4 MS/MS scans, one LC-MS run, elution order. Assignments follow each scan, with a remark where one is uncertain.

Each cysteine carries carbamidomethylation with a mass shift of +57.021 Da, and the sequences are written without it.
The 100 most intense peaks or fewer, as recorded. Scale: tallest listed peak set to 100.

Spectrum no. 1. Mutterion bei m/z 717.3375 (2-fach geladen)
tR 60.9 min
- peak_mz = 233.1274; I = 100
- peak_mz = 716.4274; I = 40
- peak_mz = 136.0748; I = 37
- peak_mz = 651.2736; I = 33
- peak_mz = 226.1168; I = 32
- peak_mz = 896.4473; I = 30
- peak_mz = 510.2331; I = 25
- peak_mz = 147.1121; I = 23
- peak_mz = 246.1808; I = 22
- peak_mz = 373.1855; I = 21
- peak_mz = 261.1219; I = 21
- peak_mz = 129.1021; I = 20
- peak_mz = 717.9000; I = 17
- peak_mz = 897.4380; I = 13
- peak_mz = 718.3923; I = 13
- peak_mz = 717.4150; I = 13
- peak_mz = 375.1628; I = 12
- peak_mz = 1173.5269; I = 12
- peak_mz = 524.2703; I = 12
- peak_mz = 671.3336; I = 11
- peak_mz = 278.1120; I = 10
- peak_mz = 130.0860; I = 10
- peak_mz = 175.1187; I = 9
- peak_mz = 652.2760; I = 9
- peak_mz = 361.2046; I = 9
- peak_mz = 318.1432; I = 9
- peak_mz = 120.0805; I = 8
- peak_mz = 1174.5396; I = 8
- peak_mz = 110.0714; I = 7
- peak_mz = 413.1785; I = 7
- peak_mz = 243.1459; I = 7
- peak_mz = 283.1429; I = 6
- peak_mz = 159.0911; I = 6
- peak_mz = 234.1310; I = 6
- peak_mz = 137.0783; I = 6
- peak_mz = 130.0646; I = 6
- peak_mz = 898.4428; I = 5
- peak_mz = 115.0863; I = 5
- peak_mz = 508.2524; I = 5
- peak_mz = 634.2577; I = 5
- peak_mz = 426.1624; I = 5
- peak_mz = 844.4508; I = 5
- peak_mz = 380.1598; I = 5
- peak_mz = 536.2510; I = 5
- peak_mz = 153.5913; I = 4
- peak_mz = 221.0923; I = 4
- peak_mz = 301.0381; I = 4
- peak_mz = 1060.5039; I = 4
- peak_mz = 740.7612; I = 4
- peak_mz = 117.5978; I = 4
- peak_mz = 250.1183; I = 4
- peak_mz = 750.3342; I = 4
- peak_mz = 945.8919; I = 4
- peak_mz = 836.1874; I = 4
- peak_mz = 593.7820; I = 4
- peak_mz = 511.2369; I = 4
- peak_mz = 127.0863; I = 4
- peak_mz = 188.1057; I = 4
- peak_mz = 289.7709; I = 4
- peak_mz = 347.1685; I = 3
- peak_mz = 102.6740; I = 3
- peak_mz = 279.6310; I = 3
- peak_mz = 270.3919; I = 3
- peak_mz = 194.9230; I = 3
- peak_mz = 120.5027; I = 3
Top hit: PYGGYPQFYDVK [almost certain, 99%]
Modifications: none
Peak labels:
120.0805  immonium F
129.1021  y1-H2O
130.0860  y1-NH3
136.0748  immonium Y
137.0783  immonium Y iso1
147.1121  y1
221.0923  internal YG
226.1168  internal PQ
233.1274  a2
234.1310  a2 iso1
246.1808  y2
261.1219  b2
278.1120  internal YGG
318.1432  b3
347.1685  a4
361.2046  y3
373.1855  internal PQF
375.1628  b4
426.1624  internal FYD
524.2703  y4
536.2510  internal YPQF
651.2736  internal PQFYD
652.2760  internal PQFYD iso1
671.3336  y5
896.4473  y7

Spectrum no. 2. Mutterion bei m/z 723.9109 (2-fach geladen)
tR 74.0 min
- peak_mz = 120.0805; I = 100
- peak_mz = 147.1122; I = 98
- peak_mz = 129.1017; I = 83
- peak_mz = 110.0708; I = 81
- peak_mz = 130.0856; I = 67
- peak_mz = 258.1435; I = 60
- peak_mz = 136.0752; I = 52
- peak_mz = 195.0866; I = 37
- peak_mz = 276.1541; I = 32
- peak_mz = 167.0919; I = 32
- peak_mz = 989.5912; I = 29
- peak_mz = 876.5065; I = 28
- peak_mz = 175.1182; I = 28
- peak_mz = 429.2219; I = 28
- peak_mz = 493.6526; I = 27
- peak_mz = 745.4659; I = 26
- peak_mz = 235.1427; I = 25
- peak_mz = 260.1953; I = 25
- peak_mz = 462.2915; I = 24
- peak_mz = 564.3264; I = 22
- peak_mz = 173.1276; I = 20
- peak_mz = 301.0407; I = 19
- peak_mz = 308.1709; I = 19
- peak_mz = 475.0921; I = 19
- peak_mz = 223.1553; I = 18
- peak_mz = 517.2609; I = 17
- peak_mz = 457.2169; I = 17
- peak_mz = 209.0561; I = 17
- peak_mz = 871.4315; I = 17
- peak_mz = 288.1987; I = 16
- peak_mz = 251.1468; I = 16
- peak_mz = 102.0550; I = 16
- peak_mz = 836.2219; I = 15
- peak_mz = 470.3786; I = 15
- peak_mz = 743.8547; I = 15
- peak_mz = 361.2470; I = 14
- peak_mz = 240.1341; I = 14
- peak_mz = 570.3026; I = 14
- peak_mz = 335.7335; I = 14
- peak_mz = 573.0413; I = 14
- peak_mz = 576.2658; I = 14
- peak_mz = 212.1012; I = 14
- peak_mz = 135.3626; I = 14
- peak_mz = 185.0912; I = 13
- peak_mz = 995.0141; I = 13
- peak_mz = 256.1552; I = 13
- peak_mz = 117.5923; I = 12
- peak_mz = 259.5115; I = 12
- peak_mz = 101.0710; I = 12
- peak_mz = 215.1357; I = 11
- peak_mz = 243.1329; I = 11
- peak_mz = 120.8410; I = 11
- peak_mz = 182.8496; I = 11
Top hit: VYGHLMGLLTTLK selected as M+1 [almost certain, 99%]
Modifications: none
Peak labels:
110.0708  immonium H
129.1017  y1-H2O
130.0856  y1-NH3
136.0752  immonium Y
147.1122  y1
235.1427  a2
260.1953  y2
308.1709  internal GHL
335.7335  y6-H2O 2+
361.2470  y3
429.2219  a4
457.2169  b4
462.2915  y4
570.3026  b5
745.4659  y7
871.4315  b8
876.5065  y8
989.5912  y9

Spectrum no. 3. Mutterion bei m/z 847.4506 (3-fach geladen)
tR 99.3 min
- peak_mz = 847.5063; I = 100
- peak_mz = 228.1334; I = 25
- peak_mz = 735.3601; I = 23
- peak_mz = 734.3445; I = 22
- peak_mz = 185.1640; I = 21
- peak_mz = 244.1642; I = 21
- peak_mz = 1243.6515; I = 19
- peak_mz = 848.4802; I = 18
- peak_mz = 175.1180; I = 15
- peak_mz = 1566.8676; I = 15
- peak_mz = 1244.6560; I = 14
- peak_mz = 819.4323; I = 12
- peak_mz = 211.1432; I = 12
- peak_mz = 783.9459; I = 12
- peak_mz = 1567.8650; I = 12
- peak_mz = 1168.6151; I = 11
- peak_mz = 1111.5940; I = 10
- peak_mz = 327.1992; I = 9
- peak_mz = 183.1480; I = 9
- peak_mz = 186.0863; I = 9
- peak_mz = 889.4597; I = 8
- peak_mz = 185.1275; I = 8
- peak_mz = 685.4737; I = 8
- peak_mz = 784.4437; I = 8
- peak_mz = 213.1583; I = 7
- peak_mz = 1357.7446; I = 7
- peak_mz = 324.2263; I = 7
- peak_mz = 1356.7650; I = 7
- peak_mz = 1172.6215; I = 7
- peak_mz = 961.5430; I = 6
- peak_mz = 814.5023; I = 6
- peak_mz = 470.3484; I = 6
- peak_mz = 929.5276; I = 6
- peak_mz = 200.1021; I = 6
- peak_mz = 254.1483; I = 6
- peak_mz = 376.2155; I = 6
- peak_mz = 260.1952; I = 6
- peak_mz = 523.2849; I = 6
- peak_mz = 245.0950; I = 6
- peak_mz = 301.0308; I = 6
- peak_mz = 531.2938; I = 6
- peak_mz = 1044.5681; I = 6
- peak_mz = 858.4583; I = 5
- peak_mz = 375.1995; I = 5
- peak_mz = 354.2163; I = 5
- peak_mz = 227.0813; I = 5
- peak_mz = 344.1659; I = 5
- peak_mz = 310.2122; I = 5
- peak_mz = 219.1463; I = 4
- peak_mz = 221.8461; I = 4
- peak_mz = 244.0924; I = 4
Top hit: VIWGSEWDPLLAQDDEGLLVKR selected as M+1 [highly likely, 90%]
Modifications: none
Peak labels:
175.1180  y1
185.1640  a2
213.1583  b2
324.2263  internal PLL
685.4737  y6
783.9459  y14 2+
784.4437  y14 2+ iso1
814.5023  y7
929.5276  y8
1044.5681  y9
1172.6215  y10
1243.6515  y11
1244.6560  y11 iso1
1356.7650  y12
1566.8676  y14
1567.8650  y14 iso1

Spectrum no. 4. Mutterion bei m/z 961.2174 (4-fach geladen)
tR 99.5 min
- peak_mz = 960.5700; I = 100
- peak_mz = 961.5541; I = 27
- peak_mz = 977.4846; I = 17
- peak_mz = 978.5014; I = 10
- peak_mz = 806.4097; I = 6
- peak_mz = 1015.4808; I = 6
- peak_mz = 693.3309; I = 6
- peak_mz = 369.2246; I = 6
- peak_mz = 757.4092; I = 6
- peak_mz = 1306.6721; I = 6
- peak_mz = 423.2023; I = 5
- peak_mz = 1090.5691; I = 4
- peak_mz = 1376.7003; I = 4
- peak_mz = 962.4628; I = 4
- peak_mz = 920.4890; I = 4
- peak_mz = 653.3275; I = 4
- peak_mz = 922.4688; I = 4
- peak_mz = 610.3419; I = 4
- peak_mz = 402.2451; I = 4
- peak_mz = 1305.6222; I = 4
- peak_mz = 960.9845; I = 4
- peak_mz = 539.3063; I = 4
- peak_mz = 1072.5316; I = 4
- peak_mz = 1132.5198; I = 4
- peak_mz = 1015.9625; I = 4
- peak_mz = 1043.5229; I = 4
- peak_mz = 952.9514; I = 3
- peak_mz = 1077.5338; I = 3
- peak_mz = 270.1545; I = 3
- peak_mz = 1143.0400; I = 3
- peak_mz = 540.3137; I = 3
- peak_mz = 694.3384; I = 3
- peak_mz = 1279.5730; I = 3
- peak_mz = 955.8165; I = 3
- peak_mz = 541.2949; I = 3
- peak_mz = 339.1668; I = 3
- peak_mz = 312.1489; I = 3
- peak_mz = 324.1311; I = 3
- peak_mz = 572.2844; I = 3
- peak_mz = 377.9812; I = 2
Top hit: HGEVAQAIADGTATVVEHDGAITGYATN[+0.9840]LGYFAHAVGR selected as M+1 [about even, 45%]; HGEVAQAIADGTATVVEHDGAITGYATNLGYFAHAVGR selected as M+2 [about even, 40%]
The extra dalton could be deamidation or an isotope peak.
Peak labels under the best match:
270.1545  y5 2+
324.1311  b3
402.2451  y4
423.2023  b4
539.3063  y5
540.3137  y5 iso1
610.3419  y6
693.3309  b7
694.3384  b7 iso1
757.4092  y7
806.4097  b8
920.4890  y8
977.4846  y9
1015.4808  b21 2+
1090.5691  y10
1132.5198  b12-H2O
1305.6222  b14-NH3
1306.6721  y12

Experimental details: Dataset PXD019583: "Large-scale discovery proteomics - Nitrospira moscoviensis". Sampled organism(s): Nitrospira moscoviensis. The sample: run type: fraction series; strain: M-1; genome: NZ_CP011801.1; material: cells; medium: NOB mineral salts medium with nitrite; setting: membrane bioreactor, steady state; extract: soluble protein fraction, high pH reversed-phase fractionated; fraction: high pH fraction 8. Digested with trypsin. The peptides were measured on Q Exactive.